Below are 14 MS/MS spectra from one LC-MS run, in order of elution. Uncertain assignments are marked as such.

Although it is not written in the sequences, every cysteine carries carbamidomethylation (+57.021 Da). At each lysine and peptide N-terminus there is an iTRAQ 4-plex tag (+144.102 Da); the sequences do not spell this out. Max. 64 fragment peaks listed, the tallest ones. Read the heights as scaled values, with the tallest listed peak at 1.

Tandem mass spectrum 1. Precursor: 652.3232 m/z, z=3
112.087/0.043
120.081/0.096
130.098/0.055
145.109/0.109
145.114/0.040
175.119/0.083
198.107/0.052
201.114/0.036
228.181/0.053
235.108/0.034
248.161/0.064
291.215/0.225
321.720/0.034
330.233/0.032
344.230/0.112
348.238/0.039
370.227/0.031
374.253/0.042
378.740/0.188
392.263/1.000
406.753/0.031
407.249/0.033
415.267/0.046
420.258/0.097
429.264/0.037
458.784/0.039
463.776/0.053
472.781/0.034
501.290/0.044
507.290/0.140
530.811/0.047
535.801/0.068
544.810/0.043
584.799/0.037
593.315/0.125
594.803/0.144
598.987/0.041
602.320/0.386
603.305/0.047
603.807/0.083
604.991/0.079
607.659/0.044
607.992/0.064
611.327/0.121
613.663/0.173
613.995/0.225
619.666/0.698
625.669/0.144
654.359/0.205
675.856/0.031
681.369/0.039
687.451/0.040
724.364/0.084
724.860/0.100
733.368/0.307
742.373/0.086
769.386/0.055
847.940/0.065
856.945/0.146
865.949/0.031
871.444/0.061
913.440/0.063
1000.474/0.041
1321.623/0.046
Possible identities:
- RKNS[Phospho]TSGSDFDTK: 95%
Source protein: Transcriptional regulator ATRX (Atrx, Q61687)
Observed mass: 1953.948 Da
Peak annotations:
112.09 Imm-R-NH3
120.08 Imm-F
145.11 cleaved tag
291.22 y1
344.23 b3++
374.25 y2-H2O
378.74 b4-H3PO4++
392.26 y2
429.26 b5-H3PO4++
472.78 b6-H3PO4++
501.29 b7-H3PO4++
507.29 y3
544.81 b8-H3PO4++
602.32 b9-H3PO4++
619.67 parent-H3PO4+++
654.36 y4
675.86 b10-H3PO4++
687.45 b3
733.37 b11-H3PO4++
769.39 y5
913.44 y7
1000.47 y8

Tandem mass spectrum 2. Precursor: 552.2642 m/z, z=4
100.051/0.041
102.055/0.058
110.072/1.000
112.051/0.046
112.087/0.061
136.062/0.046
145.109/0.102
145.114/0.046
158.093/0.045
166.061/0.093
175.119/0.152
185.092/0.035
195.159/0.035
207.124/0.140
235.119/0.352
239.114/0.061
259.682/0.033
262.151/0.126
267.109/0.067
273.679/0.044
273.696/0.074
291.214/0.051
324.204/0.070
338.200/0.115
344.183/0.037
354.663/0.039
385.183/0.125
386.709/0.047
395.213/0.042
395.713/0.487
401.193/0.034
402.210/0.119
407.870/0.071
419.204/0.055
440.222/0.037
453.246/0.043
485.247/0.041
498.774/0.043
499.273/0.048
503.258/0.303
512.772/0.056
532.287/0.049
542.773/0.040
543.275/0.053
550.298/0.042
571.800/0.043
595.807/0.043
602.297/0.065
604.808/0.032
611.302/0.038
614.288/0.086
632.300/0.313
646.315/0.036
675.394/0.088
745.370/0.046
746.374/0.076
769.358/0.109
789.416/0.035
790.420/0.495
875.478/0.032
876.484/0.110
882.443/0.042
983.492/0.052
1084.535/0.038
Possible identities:
- KEEDPHTTLHETAS[Phospho]SR: 90%
Observed mass: 2205.028 Da
Peak annotations:
102.06 Imm-E
110.07 Imm-H
112.09 Imm-R-NH3
145.11 cleaved tag
158.09 y1-NH3
175.12 y1
207.12 internal-PH-CO
235.12 internal-PH
239.11 internal-HT
262.15 y2
267.11 internal-HE
273.68 b2++
338.20 b3++
385.18 y7-H3PO4++
386.71 b4-H2O++
395.71 b4++
402.21 y4-H3PO4
453.25 internal-HTTL
503.26 y5-H3PO4
512.77 b6++
542.77 y10-H3PO4++
543.28 y10-H3PO4++ isotope
550.30 internal-PHTTL
604.81 b8-H2O++
611.30 y11-H3PO4++
632.30 y6-H3PO4
675.39 b3
769.36 y7-H3PO4
790.42 b4
882.44 y8-H3PO4
983.49 y9-H3PO4
1084.54 y10-H3PO4

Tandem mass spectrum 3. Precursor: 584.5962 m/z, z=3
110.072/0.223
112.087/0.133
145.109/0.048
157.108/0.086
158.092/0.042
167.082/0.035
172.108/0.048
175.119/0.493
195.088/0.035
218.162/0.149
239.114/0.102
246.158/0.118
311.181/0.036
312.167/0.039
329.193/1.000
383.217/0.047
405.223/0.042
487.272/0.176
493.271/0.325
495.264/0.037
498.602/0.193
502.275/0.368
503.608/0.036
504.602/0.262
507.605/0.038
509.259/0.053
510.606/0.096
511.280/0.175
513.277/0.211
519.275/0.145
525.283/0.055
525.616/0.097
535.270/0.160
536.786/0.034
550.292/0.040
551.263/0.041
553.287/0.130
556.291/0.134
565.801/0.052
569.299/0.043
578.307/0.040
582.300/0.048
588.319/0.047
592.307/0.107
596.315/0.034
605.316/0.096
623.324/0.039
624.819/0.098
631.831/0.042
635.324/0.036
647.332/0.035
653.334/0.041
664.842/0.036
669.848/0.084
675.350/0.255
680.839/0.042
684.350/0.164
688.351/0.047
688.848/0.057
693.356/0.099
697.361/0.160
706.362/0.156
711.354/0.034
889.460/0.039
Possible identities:
- THTS[Phospho]PPRAPSS[Phospho]PGR: 80%
- THT[Phospho]SPPRAPSS[Phospho]PGR: 10%
- THTS[Phospho]PPRAPS[Phospho]SPGR: 5%
Source protein: Hepatic and glial cell adhesion molecule (Hepacam, Q640R3)
Observed mass: 1750.767 Da
Peak annotations (best match):
110.07 Imm-H
112.09 Imm-R-NH3
145.11 cleaved tag
157.11 y1-H2O
158.09 y1-NH3
175.12 y1
218.16 a1
246.16 b1
311.18 y3-H2O
312.17 y3-NH3
329.19 y3
383.22 b2
405.22 y8-H3PO4++
502.28 y10-H3PO4++
551.26 y10++
553.29 b4-H3PO4
582.30 y6-H3PO4
653.33 y7-H3PO4

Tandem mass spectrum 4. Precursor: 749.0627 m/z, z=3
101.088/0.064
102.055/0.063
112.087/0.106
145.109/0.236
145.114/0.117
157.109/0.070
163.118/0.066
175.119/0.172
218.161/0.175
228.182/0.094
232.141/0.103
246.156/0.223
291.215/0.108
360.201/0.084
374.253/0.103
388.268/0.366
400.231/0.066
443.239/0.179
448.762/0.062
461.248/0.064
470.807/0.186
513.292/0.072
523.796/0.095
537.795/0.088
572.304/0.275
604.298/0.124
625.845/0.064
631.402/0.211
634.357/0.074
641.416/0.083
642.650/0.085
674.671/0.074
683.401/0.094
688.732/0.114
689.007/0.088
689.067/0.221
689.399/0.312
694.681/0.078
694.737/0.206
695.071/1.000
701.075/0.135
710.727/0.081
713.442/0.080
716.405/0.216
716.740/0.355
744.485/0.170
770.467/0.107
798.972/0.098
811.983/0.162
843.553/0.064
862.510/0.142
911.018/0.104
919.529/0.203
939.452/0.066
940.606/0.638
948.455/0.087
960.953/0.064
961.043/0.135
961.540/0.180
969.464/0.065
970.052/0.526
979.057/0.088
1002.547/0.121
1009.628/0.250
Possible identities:
- TNTM[Oxidation]NGSKS[Phospho]PVISRPK: 99%
Source protein: Protein enabled homolog (Enah, Q03173)
Observed mass: 2244.166 Da
Peak annotations:
112.09 Imm-R-NH3
145.11 cleaved tag
218.16 a1
246.16 b1
291.22 y1
360.20 b2
388.27 y2
443.24 b3-H2O
461.25 b3
470.81 y7++
604.30 b9-H3PO4++
631.40 y4
641.42 y9-H3PO4++
713.44 y11-H3PO4++
716.41 parent-H3PO4+++
716.74 parent-H3PO4+++ isotope
744.49 y5
770.47 y12-H3PO4++
843.55 y6
940.61 y7
1009.63 y8-H3PO4

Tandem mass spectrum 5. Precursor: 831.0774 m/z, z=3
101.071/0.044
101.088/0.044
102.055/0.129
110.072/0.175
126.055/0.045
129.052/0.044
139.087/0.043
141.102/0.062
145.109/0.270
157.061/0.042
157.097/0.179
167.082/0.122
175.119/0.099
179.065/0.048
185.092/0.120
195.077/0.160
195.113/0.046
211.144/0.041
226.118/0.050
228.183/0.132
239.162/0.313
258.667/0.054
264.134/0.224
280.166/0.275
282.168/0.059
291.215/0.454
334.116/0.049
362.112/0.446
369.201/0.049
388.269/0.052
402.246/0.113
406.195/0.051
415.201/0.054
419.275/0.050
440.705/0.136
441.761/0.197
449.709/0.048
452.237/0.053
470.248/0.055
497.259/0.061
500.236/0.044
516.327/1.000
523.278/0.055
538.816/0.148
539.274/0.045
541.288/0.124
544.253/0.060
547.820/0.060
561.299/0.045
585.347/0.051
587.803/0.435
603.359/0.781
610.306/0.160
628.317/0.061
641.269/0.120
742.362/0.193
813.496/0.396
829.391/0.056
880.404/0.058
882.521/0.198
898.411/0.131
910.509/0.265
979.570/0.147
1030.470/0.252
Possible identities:
- HSTASNSSNLSSPPS[Phospho]PISPQK: 98%
Source protein: Serine/threonine-protein kinase MRCK alpha (Cdc42bpa, Q3UU96)
Observed mass: 2490.210 Da
Peak annotations:
101.07 Imm-Q
110.07 Imm-H
145.11 cleaved tag
157.10 internal-SP-CO
167.08 internal-SP-H2O
185.09 internal-SP
195.11 internal-PP
211.14 internal-PI
226.12 internal-PQ
258.67 y3++
282.17 b1
291.22 y1
362.11 internal-PPS[Phospho]
369.20 b2
402.25 y2-NH3
406.20 b7-H2O++
415.20 b7++
419.28 y2
441.76 y7-H3PO4++
449.71 b8-H2O++
452.24 b3-H2O
470.25 b3
516.33 y3
523.28 b4-H2O
538.82 y9-H3PO4++
539.27 y8++
541.29 b4
585.35 y4-H2O
587.80 y9++
603.36 y4
610.31 b5-H2O
628.32 b5
742.36 b6
813.50 y6
829.39 b7
882.52 y7-H3PO4
898.41 b8-H2O
979.57 y8-H3PO4
1030.47 b9

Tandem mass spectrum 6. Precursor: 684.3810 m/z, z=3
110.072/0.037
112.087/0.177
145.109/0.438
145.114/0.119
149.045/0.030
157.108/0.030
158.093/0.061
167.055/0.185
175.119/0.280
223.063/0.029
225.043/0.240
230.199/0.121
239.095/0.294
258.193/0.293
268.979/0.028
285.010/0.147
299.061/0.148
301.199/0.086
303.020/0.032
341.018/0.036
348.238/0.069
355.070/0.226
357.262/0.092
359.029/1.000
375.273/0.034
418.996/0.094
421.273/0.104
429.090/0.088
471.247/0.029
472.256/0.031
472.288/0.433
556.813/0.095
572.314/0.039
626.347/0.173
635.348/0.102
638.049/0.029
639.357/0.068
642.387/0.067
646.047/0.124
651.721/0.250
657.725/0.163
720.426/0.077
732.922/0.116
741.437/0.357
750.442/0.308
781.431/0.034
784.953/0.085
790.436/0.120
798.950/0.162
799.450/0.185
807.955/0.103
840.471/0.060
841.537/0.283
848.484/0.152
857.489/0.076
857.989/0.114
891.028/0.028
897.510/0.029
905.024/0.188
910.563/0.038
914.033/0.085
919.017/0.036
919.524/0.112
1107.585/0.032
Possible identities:
- LVDSLSQRS[Phospho]PKPSLR: 95%
Source protein: Septin-9 (Septin9, Q80UG5)
Observed mass: 2050.121 Da
Peak annotations:
112.09 Imm-R-NH3
145.11 cleaved tag
157.11 y1-H2O
158.09 y1-NH3
175.12 y1
230.20 a1
258.19 b1
357.26 b2
421.27 y6++
472.29 b3
556.81 b9-H3PO4++
651.72 parent-H3PO4+++
798.95 y13-H3PO4++
799.45 y13-H3PO4++ isotope
841.54 y6
848.48 y14-H3PO4++
910.56 y7-H3PO4

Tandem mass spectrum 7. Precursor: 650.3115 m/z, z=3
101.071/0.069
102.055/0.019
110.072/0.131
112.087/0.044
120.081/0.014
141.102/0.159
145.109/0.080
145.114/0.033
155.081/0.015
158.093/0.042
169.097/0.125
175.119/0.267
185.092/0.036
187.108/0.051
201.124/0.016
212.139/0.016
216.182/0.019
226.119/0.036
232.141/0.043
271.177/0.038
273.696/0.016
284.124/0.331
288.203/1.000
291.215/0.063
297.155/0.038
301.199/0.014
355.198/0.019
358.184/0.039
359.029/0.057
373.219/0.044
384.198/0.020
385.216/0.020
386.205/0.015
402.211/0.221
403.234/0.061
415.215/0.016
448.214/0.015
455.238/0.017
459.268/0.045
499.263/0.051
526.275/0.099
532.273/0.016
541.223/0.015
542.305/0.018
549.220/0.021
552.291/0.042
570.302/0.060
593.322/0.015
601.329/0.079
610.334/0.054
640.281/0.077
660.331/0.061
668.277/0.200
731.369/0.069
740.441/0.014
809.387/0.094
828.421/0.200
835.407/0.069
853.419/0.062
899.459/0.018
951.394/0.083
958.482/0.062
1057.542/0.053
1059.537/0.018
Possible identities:
- STS[Phospho]PAPADVAPAQEDLR: 95%
Source protein: Ras GTPase-activating protein-binding protein 1 (G3bp1, P97855)
Observed mass: 1947.913 Da
Peak annotations:
101.07 Imm-Q
102.06 Imm-E
112.09 Imm-R-NH3
141.10 internal-PA-CO
145.11 cleaved tag
158.09 y1-NH3
169.10 internal-PA
175.12 y1
232.14 b1
271.18 y2-NH3
284.12 internal-PAD
288.20 y2
297.16 internal-PAQ
385.22 y3-H2O
386.21 y3-NH3
402.21 b3-H3PO4
403.23 y3
499.26 b4-H3PO4
532.27 y4
541.22 internal-PAQED
570.30 b5-H3PO4
640.28 a5
660.33 y5
668.28 b5
731.37 y6
828.42 y7
853.42 b8-H3PO4
899.46 y8
951.39 b8

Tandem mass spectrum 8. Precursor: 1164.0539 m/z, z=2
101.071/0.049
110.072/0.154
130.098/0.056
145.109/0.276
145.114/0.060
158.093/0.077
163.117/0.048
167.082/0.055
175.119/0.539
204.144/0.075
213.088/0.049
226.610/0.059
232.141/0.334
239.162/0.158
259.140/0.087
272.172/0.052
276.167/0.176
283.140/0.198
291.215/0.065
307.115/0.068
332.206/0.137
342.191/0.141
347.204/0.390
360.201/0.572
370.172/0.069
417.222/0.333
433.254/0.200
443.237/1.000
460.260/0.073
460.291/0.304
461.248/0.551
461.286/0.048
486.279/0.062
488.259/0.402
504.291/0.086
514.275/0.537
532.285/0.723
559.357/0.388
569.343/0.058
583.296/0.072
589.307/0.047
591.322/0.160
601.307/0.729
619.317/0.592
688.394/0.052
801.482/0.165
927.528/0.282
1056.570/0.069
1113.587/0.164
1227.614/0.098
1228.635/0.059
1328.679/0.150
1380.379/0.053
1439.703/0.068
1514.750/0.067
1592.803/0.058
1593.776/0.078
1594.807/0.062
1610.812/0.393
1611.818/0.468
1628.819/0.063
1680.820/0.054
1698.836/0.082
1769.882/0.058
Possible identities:
- SQTASPGQTNGEGS[Phospho]LEVLATR: 99%
Source protein: PDZ and LIM domain protein 2 (Pdlim2, Q8R1G6)
Observed mass: 2326.093 Da
Peak annotations:
101.07 Imm-Q
145.11 cleaved tag
158.09 y1-NH3
175.12 y1
204.14 a1
232.14 b1
259.14 y2-NH3
276.17 y2
283.14 internal-PGQ
332.21 a2
342.19 b2-H2O
347.20 y3
360.20 b2
370.17 internal-SPGQ
433.25 a3
443.24 b3-H2O
460.29 y4
461.25 b3
504.29 a4
514.28 b4-H2O
532.29 b4
559.36 y5
591.32 a5
601.31 b5-H2O
619.32 b5
688.39 y6
801.48 y7
927.53 y9-H3PO4
1056.57 y10-H3PO4
1113.59 y11-H3PO4
1328.68 y13-H3PO4
1610.81 y16-H3PO4
1611.82 y16-H3PO4 isotope

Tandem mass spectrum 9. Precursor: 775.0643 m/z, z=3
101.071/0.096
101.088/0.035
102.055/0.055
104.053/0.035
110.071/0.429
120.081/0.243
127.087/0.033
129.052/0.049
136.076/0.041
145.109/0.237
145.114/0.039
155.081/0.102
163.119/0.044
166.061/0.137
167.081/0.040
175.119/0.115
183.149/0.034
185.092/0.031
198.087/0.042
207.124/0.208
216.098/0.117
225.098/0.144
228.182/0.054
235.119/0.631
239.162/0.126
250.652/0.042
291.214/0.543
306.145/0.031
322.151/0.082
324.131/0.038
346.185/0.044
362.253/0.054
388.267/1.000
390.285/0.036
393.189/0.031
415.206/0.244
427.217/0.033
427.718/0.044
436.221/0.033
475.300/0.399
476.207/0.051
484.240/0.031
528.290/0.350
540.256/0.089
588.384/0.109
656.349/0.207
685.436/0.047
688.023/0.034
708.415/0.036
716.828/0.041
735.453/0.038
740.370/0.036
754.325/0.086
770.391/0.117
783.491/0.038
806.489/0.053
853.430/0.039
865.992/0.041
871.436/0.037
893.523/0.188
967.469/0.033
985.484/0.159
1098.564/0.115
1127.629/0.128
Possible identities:
- SNS[Phospho]LQNTNIPHSAFISPK: 98%
Source protein: Homeodomain-interacting protein kinase 3 (Hipk3, Q9ERH7)
Observed mass: 2322.171 Da
Peak annotations:
101.07 Imm-Q
110.07 Imm-H
120.08 Imm-F
145.11 cleaved tag
167.08 internal-SP-H2O
185.09 internal-SP
198.09 internal-NT-H2O
207.12 internal-PH-CO
216.10 internal-NT
225.10 internal-HS
235.12 internal-PH
291.21 y1
306.15 internal-SAF
322.15 internal-PHS
346.19 b2
388.27 y2
393.19 internal-PHSA
415.21 b3-H3PO4
475.30 y3
528.29 b4-H3PO4
540.26 internal-PHSAF
588.38 y4
656.35 b5-H3PO4
735.45 y5
754.33 b5
770.39 b6-H3PO4
806.49 y6
871.44 b7-H3PO4
893.52 y7
985.48 b8-H3PO4
1098.56 b9-H3PO4
1127.63 y9

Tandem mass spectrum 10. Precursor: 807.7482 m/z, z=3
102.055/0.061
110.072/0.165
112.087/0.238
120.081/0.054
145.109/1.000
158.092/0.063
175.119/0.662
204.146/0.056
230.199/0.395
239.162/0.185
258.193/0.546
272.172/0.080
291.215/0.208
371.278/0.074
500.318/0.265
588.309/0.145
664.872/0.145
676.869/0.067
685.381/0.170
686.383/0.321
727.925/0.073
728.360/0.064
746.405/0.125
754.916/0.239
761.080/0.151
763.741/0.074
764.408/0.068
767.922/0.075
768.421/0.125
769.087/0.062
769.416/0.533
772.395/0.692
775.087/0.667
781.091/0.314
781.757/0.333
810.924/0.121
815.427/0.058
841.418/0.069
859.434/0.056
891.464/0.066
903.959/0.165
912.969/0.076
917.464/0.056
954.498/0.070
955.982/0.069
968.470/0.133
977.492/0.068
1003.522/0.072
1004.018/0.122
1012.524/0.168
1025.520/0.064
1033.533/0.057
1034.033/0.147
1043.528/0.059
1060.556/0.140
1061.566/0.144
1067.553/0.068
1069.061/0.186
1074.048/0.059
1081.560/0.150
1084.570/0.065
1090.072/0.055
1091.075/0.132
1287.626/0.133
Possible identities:
- LLEGEEERLRLS[Phospho]PSPTSQR: 98%
Source protein: Prelamin-A/C (Lmna, P48678)
Observed mass: 2420.223 Da
Peak annotations:
102.06 Imm-E
112.09 Imm-R-NH3
145.11 cleaved tag
158.09 y1-NH3
175.12 y1
230.20 a1
258.19 b1
371.28 b2
500.32 b3
588.31 y5
676.87 b10-NH3++
685.38 b10++
686.38 b5
754.92 y13-H3PO4++
772.40 y7
775.09 parent-H3PO4+++
815.43 b6
841.42 y8-H3PO4
917.46 b14++
954.50 y9-H3PO4
1033.53 y18-H3PO4++

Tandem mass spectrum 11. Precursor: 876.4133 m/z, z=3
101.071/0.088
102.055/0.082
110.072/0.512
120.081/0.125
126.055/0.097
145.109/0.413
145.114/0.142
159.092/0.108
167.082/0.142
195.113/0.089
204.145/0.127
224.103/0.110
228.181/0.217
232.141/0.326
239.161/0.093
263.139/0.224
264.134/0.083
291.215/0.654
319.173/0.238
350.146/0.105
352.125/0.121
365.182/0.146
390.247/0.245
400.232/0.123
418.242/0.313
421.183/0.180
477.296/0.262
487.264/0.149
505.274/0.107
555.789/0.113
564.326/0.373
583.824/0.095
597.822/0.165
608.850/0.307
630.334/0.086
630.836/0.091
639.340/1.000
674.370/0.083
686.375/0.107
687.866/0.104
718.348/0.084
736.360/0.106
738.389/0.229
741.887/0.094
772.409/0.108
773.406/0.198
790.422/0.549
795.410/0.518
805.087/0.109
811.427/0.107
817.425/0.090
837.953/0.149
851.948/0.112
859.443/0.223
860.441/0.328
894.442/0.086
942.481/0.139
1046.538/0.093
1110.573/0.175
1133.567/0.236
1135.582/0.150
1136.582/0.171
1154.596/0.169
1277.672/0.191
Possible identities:
- SSVSSGSWKT[Phospho]PPTS[Phospho]PESWK: 98%
Source protein: Chromosome alignment-maintaining phosphoprotein 1 (Champ1, Q8K327)
Observed mass: 2626.218 Da
Peak annotations:
102.06 Imm-E
145.11 cleaved tag
159.09 Imm-W
195.11 internal-PP
204.15 a1
232.14 b1
291.22 y1
319.17 b2
390.25 a3
400.23 b3-H2O
418.24 b3
477.30 y2
487.26 b4-H2O
505.27 b4
564.33 y3
597.82 b9++
639.34 b10-H3PO4++
687.87 b11-H3PO4++
718.35 b7-H2O
736.36 b7
772.41 y5-H2O
790.42 y5
859.44 y6-H3PO4
1154.60 y9-H3PO4
1277.67 b10-H3PO4

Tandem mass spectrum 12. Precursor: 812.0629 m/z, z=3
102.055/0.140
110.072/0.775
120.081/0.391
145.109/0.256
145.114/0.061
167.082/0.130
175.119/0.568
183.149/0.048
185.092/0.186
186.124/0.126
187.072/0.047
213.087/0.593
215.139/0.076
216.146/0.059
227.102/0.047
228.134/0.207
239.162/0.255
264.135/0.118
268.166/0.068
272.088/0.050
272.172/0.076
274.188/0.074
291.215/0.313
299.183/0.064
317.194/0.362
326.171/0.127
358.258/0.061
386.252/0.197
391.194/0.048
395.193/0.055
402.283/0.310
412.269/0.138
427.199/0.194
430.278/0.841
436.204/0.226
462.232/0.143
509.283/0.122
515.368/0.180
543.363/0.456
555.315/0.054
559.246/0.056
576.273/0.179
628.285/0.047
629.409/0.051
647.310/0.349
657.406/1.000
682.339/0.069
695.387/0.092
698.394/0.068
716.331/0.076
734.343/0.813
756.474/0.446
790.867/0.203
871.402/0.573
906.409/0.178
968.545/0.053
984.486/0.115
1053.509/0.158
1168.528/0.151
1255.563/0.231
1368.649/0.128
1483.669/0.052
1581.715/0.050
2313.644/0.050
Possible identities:
- ATLLNVPDLSDS[Phospho]IHSANASER: 95%
Source protein: Tight junction protein 1 (Tjp1, P39447)
Observed mass: 2433.167 Da
Peak annotations:
102.06 Imm-E
110.07 Imm-H
145.11 cleaved tag
175.12 y1
185.09 internal-PD-CO
213.09 internal-PD
215.14 internal-TL
216.15 b1
228.13 internal-LN
299.18 b2-H2O
317.19 b2
326.17 internal-PDL
391.19 y3
402.28 a3
412.27 b3-H2O
427.20 y8-H2O++
430.28 b3
436.20 y8++
462.23 y4
515.37 a4
543.36 b4
559.25 y5-NH3
576.27 y5
628.29 y12-H3PO4++
629.41 a5
647.31 y6
657.41 b5
716.33 y7-H2O
734.34 y7
756.47 b6
790.87 y15-H3PO4++
871.40 y8
968.55 b8
984.49 y9
1053.51 y10-H3PO4
1168.53 y11-H3PO4
1255.56 y12-H3PO4
1368.65 y13-H3PO4
1483.67 y14-H3PO4

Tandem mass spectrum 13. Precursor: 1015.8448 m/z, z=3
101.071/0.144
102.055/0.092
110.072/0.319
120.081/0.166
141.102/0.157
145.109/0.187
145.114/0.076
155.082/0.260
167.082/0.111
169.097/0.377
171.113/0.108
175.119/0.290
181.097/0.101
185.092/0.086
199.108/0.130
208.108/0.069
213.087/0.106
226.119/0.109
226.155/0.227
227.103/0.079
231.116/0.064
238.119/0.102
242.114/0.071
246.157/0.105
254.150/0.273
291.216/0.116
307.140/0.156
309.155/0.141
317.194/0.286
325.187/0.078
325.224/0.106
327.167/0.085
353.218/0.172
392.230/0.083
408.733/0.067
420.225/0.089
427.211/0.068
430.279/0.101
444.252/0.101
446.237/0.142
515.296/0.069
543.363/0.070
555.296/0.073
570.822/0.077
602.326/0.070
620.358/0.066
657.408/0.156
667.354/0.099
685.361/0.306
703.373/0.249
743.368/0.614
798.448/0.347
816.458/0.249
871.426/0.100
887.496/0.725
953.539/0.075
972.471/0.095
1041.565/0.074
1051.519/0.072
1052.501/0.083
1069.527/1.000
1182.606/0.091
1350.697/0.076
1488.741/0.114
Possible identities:
- TAPTSTIAPGVVMASS[Phospho]PALPTQPAEEAAR: 75%
- TAPTSTIAPGVVMAS[Phospho]SPALPTQPAEEAAR: 20%
Observed mass: 3044.513 Da
Peak annotations (best match):
101.07 Imm-Q
102.06 Imm-E
141.10 internal-AP-CO
145.11 cleaved tag
155.08 internal-PG
169.10 internal-AP
171.11 internal-PT-CO
175.12 y1
181.10 internal-PT-H2O
199.11 internal-PT
226.12 internal-QP
231.12 internal-VM
246.16 b1
254.15 internal-PGV
309.16 internal-PTQ-H2O
317.19 b2
325.19 internal-APGV
327.17 internal-PTQ
353.22 internal-PGVV
427.21 y8-H2O++
446.24 y4
515.30 b4
555.30 internal-PGVVMA
602.33 b5
685.36 b6-H2O
703.37 b6
743.37 y7
798.45 b7-H2O
816.46 b7
871.43 y8
887.50 b8
972.47 y9
1041.57 b10
1051.52 y10-H2O
1052.50 y10-NH3
1069.53 y10
1182.61 y11
1350.70 y13

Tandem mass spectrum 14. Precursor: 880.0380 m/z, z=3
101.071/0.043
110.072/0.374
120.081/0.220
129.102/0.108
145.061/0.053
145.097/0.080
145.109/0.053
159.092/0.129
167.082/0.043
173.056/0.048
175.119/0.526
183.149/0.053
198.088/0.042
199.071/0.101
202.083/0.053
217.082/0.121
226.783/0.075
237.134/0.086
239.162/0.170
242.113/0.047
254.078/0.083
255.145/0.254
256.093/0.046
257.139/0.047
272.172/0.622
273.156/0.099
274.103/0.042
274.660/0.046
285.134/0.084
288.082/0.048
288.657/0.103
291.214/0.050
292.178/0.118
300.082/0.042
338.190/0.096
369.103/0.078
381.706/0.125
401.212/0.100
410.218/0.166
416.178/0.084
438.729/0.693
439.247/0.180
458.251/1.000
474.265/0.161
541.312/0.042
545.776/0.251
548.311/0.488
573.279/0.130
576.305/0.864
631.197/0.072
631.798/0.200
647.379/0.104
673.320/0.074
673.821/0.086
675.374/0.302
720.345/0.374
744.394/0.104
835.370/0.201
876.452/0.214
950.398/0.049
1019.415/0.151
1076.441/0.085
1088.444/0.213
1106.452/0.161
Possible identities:
- FFHVSGGVDGDTASS[Phospho]DDFDWPR: 80%
- FFHVSGGVDGDTAS[Phospho]SDDFDWPR: 10%
- FFHVSGGVDGDT[Phospho]ASSDDFDWPR: 5%
Source protein: Autophagy-related protein 2 homolog B (Atg2b, Q80XK6)
Observed mass: 2637.092 Da
Peak annotations (best match):
110.07 Imm-H
120.08 Imm-F
145.06 internal-SG
145.11 cleaved tag
159.09 Imm-W
173.06 internal-DG
175.12 y1
199.07 internal-DT-H2O
202.08 internal-SGG
217.08 internal-DT
237.13 internal-HV
255.15 y2-NH3
256.09 internal-GDT-H2O
257.14 internal-FH-CO
272.17 y2
274.10 internal-GDT
285.13 internal-FH
288.08 internal-DGD
288.66 b3++
292.18 b1
338.19 b4++
381.71 b5++
401.21 b6-H2O++
410.22 b6++
438.73 b7++
439.25 b2
458.25 y3
545.78 b9++
548.31 a3
573.28 y4
576.31 b3
631.80 b11++
647.38 a4
673.32 b12-H2O++
673.82 b12-H2O++ isotope
675.37 b4
720.35 y5
744.39 b5-H2O
835.37 y6
876.45 b7
950.40 y7
1019.42 y8-H3PO4
1106.45 y9-H3PO4

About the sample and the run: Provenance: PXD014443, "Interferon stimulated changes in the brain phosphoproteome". Species of origin: Mus musculus. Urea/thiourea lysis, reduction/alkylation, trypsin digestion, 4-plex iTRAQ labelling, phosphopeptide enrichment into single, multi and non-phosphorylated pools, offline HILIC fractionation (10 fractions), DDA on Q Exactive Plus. Cleavage enzyme: trypsin.